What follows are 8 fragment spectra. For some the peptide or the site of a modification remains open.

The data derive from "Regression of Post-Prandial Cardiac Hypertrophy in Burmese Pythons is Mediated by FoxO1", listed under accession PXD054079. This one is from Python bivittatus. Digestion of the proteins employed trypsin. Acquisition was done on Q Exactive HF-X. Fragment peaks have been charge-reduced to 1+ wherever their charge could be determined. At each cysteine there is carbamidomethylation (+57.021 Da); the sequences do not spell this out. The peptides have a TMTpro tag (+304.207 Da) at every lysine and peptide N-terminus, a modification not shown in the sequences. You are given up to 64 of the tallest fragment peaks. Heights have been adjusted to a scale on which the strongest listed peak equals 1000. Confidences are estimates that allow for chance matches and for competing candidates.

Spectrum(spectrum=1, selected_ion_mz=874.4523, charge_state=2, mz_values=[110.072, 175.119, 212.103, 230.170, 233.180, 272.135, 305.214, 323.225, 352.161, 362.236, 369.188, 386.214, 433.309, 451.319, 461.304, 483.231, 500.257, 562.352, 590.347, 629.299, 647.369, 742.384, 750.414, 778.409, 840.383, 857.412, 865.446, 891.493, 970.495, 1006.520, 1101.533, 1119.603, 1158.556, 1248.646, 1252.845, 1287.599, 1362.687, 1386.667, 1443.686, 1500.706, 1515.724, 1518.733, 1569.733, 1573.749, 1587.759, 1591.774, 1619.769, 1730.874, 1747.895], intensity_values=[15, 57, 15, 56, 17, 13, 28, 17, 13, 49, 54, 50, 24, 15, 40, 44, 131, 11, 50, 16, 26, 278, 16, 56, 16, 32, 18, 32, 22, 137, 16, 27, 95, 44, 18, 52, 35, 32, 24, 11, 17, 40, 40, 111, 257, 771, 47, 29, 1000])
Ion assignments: 175.119 = y1+ +R | 386.214 = y3+ +PN | 500.257 = y4+ +N | 629.299 = y5+ +E | 742.384 = y6+ +I | 857.412 = y7+ +D | 970.495 = y8+ +I | 1101.533 = y9+ +M | 1158.556 = y10+ +G | 1287.599 = y11+ +E | 1386.667 = y12+ +V | 362.236 = b1+ +G | 461.304 = b2+ +V | 590.347 = b3+ +E | 647.369 = b4+ +G | 778.409 = b5+ +M | 891.493 = b6+ +I | 1006.520 = b7+ +D | 1119.603 = b8+ +I | 1248.646 = b9+ +E | 1362.687 = b10+ +N | 272.135 = y2-NH3+ | 369.188 = y3-NH3+ | 483.231 = y4-NH3+ | 840.383 = y7-NH3+ | 433.309 = a2+ | 562.352 = a3+ | 750.414 = a5+ | 865.446 = precursor-H2O++ | 1747.895 = precursor+ | 305.214 = whole tag
Suggested sequence: GVEGMIDIENPNR, 99%
Formula: C67[13C]7H123N19[15N]2O25S
Intensity explained: 62%
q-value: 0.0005
Species: Python bivittatus
Residues whose order the peaks leave open: P11-N12

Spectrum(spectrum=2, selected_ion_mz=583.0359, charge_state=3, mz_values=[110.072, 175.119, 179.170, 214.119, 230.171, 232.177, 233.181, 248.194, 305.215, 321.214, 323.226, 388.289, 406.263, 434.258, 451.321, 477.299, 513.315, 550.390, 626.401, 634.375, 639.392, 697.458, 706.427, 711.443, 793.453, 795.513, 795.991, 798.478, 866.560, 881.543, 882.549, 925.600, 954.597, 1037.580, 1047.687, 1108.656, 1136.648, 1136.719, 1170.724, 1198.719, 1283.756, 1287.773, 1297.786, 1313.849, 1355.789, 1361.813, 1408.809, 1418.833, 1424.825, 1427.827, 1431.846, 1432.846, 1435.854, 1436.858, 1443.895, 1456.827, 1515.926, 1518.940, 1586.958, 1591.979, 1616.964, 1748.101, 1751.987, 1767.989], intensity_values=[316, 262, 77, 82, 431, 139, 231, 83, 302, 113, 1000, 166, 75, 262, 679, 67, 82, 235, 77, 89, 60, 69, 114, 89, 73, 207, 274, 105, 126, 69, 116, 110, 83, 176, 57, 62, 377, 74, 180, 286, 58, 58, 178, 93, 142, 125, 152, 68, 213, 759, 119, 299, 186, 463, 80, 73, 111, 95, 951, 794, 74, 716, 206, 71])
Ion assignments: 451.321 = y1+ +K | 550.390 = y2+ +V | 697.458 = y3+ +F | 881.543 = y5+ +SP | 1313.849 = y6+ +K | 434.258 = b1+ +E | 866.560 = b2+ +K | 477.299 = b3++ +S | 406.263 = a1+ | 925.600 = a3+ | 305.215 = whole tag
Suggested sequence: EKSPFVK, 90%
Formula: C63[13C]21H138N12[15N]6O20
Intensity explained: 15%
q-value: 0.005
Species: Python bivittatus
Residues whose order the peaks leave open: none

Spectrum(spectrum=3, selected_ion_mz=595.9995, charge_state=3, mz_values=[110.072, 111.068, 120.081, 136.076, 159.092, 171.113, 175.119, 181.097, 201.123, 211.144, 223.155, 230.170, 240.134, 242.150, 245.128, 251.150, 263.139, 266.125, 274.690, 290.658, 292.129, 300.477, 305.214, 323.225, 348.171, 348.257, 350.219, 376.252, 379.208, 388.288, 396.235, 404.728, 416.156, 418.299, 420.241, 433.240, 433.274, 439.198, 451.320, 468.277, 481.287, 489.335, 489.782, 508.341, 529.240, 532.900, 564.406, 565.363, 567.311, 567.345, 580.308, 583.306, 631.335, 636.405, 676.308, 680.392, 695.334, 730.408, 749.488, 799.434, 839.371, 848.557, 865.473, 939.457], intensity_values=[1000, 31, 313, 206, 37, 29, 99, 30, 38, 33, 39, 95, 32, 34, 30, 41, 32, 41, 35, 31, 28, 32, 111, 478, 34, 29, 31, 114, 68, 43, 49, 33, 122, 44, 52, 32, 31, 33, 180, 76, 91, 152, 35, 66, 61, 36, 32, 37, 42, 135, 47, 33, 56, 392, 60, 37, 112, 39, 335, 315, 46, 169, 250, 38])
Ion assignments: no ion series assigned
Suggested sequence: no confident match

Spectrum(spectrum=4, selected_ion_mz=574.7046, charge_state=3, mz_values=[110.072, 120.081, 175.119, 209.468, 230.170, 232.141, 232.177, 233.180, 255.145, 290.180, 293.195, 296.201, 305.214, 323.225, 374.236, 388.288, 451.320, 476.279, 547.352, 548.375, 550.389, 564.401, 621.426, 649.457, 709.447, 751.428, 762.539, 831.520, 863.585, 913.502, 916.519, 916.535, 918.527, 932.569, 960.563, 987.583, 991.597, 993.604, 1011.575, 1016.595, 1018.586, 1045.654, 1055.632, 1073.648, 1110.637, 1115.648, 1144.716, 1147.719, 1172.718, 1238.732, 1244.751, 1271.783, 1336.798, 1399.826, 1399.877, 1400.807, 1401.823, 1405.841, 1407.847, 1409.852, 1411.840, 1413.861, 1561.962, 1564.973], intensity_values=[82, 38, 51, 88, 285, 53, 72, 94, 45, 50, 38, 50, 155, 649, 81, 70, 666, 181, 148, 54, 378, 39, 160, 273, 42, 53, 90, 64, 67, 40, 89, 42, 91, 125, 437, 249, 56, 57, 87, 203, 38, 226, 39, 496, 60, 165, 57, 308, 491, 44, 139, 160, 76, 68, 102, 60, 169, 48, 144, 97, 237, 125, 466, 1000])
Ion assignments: no ion series assigned
Suggested sequence: unidentified

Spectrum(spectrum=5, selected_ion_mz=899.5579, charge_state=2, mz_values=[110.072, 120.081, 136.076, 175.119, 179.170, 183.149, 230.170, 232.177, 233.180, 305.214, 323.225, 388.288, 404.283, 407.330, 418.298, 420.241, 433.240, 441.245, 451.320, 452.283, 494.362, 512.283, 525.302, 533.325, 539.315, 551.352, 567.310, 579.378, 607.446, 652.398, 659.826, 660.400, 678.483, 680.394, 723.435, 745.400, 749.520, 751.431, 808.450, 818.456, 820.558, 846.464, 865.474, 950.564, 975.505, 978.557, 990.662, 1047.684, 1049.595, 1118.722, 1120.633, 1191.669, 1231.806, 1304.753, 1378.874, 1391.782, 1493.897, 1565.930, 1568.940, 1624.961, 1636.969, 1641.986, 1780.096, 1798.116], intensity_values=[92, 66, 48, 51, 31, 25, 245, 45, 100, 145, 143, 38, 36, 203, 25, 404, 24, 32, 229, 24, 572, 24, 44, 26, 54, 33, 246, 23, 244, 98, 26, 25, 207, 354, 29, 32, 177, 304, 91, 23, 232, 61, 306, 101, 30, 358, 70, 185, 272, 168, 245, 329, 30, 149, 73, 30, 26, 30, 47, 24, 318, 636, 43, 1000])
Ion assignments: 175.119 = y1+ +R | 1118.722 = y7+ | 1231.806 = y8+ +I | 1378.874 = y9+ +F | 420.241 = b1+ +D | 567.310 = b2+ +F | 680.394 = b3+ +I | 551.352 = y7-NH3++ | 539.315 = a2+ | 652.398 = a3+ | 1798.116 = precursor+ | 120.081 = imm(F) | 305.214 = whole tag
Suggested sequence: DFITLPLSKR, 50%

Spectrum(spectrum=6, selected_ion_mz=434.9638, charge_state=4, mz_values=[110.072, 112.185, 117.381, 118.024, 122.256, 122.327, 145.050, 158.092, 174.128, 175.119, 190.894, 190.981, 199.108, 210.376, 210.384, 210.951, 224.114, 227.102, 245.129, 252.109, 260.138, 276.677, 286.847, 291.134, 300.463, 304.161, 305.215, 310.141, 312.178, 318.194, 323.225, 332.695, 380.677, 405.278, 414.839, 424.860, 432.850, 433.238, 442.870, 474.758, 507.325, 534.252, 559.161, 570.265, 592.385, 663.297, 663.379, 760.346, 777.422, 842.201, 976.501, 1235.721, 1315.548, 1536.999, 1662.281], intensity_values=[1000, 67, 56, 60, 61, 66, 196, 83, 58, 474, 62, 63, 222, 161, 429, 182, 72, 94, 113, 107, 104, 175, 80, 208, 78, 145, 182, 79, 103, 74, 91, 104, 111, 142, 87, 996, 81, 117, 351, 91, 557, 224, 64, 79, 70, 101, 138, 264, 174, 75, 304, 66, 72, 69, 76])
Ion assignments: no ion series assigned
Suggested sequence: no confident match

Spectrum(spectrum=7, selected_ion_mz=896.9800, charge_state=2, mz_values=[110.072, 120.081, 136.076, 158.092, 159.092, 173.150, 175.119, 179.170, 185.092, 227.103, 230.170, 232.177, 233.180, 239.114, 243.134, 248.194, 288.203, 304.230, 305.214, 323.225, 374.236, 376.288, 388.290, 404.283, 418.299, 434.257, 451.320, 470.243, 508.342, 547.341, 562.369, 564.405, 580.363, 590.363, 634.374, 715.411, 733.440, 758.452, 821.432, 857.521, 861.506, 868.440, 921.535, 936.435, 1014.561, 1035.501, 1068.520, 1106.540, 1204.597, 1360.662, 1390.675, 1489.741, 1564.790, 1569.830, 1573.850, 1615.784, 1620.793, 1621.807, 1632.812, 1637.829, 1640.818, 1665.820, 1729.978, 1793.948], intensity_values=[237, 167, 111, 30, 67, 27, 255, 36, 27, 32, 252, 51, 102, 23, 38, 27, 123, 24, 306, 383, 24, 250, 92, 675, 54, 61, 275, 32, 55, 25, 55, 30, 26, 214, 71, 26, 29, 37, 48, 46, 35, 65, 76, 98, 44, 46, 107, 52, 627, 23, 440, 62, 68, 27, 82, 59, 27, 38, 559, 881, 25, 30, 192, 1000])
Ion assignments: 175.119 = y1+ +R | 936.435 = y8+ | 1035.501 = y9+ +V | 1106.540 = y10+ +A | 404.283 = b1+ +V | 590.363 = b2+ +W | 758.452 = b4+ +PA | 857.521 = b5+ +V | 158.092 = y1-NH3+ | 376.288 = a1+ | 562.369 = a2+ | 159.092 = imm(W) | 305.214 = whole tag
Suggested sequence: VWPAVSWCSAAVR, 85%
Formula: C76[13C]7H126N20[15N]2O20S
Intensity explained: 23%
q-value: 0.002
Species: Python bivittatus
Residues whose order the peaks leave open: S6-V12

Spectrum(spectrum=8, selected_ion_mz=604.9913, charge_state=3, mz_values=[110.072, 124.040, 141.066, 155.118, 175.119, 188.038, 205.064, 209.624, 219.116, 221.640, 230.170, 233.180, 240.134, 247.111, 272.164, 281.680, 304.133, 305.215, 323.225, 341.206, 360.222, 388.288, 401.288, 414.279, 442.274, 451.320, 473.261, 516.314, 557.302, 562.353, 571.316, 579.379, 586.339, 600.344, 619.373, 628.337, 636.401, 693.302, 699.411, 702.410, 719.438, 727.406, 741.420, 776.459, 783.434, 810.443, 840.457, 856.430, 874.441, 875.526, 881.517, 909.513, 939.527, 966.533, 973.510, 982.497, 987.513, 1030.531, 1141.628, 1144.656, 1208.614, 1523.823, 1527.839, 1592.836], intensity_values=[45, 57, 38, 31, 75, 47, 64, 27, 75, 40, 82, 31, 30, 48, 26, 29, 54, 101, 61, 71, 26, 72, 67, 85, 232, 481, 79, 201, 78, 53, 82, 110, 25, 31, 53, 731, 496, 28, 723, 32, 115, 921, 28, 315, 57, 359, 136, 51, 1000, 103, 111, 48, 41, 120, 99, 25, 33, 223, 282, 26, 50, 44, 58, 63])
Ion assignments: no ion series assigned
Suggested sequence: unknown